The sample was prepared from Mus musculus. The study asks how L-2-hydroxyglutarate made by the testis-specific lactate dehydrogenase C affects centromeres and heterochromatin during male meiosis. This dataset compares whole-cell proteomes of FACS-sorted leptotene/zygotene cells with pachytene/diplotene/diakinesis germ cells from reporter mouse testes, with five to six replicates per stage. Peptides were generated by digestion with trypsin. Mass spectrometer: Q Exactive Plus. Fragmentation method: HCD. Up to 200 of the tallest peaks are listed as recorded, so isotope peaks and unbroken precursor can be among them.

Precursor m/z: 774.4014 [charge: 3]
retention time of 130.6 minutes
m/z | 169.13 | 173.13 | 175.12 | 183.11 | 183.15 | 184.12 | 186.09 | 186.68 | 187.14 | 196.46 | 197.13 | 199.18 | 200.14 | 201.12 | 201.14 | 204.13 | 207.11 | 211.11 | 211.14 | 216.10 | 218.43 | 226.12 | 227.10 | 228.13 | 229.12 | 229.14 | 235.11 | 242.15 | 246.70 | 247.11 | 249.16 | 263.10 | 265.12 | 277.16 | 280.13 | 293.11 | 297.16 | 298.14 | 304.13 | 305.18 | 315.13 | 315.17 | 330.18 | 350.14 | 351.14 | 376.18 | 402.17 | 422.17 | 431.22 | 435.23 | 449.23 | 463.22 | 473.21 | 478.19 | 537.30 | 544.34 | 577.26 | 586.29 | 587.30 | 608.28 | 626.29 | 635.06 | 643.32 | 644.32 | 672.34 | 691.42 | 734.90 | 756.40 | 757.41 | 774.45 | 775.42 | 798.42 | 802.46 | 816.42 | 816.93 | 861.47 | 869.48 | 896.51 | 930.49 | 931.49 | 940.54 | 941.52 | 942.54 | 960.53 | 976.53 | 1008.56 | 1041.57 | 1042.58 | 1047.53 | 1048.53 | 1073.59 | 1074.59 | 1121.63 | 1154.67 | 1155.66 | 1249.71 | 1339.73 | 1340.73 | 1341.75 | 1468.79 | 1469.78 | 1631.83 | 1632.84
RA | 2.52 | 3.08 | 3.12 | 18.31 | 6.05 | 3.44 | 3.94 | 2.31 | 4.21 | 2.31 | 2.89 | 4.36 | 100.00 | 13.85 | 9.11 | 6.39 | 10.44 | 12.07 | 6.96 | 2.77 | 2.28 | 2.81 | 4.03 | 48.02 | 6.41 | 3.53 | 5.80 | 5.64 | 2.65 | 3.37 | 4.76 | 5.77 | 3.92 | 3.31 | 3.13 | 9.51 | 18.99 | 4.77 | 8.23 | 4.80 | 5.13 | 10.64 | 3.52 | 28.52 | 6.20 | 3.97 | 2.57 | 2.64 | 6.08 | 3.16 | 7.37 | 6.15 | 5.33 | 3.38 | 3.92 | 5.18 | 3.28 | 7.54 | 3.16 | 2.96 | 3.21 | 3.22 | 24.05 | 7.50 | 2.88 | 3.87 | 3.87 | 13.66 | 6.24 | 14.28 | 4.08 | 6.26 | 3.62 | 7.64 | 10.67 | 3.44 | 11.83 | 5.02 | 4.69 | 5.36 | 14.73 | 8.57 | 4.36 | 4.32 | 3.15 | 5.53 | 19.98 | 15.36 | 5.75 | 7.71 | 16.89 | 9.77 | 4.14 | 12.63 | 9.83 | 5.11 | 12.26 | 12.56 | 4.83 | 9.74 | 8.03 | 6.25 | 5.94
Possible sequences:
1. NLSFDIYEGQITALLGHSGTGK | 99%
Chemical formula: C103H161N27O34 | Bond coverage: 17 of 21 | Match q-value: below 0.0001 | Source protein: Cholesterol transporter ABCA5 (Abca5, Q8K448) | Residues: 499-520 | Species: Mus musculus | Observed mass: 2320.182 Da | Order not shown by the fragments: N1-L2, G9-Q10, S18-G19, G21-K22
Matched peaks: 204.13 = y(2) +GK; 305.18 = y(3) +T; 449.23 = y(5) +SG; 586.29 = y(6) +H; 643.32 = y(7) +G; 756.40 = y(8) +L; 869.48 = y(9) +L; 940.54 = y(10) +A; 1041.57 = y(11) +T; 1154.67 = y(12) +I; 1339.73 = y(14) +GQ; 1468.79 = y(15) +E; 734.90 = y(15)++; 1631.83 = y(16) +Y; 816.42 = y(16)++; 930.49 = y(18)++ +DI; 1047.53 = y(20)++ +SF; 228.13 = b(2) +NL; 315.17 = b(3) +S; 577.26 = b(5) +FD; 431.22 = y(5)-H2O; 626.29 = y(7)-NH3; 211.11 = b(2)-NH3; 297.16 = b(3)-H2O; 298.14 = b(3)-NH3; 672.34 = b(6)-H2O; 200.14 = a(2); 173.13 = LS-CO internal; 183.11 = LS-H2O internal; 186.09 = GQ internal; 201.12 = LS internal; 207.11 = SF-CO internal; 216.10 = GTG internal; 229.12 = DI internal; 235.11 = SF internal; 242.15 = QI internal; 249.16 = IY-CO internal; 263.10 = FD internal; 265.12 = YE-CO internal; 277.16 = IY internal; 293.11 = YE internal; 315.13 = EGQ internal; 350.14 = SFD internal; 376.18 = FDI internal; 463.22 = LSFD internal; 478.19 = YEGQ internal; 184.12 = LS-H2O internal iso1; 201.14 = a(2) iso1; 229.14 = b(2) iso1; 351.14 = SFD internal iso1; 587.30 = y(6) iso1; 644.32 = y(7) iso1; 757.41 = y(8) iso1; 816.93 = y(16)++ iso1; 1042.58 = y(11) iso1; 1340.73 = y(14) iso1; 1469.78 = y(15) iso1; 1632.84 = y(16) iso1
Likely interfering peptide: GRDWGLLPLLQPSSPSSLLSAK, 3+, precursor 774.77. Ions: 802.46 = y(8); 976.53 = y(10); 1008.56 = b(9); 1073.59 = y(11); 1249.71 = b(11)